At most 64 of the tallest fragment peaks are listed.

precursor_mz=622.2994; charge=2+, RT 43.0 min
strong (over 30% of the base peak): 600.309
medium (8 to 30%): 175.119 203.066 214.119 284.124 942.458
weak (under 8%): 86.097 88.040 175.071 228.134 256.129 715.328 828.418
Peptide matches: {"DSVNLDPAQER": "99%"}
Molecular formula: C50H82N16O21
Calculated mass: 1242.5840 Da
Precursor mass error: +0.2 ppm
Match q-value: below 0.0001
Fragment ions:
175.119 → y(1) +R
600.309 → y(5)
715.328 → y(6) +D
828.418 → y(7) +L
942.458 → y(8) +N
203.066 → b(2) +DS
284.124 → b(3)-H2O
88.040 → a(1)
175.071 → a(2)
214.119 → int(VN)
228.134 → int(NL)
86.097 → immonium L/I

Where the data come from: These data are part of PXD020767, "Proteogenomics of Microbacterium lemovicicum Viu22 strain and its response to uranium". The sample was sourced from Microbacterium sp. LEw-1055. Experimental condition: strain: Viu22. Proteolysis was carried out with trypsin. The peptides were measured on Q Exactive HF.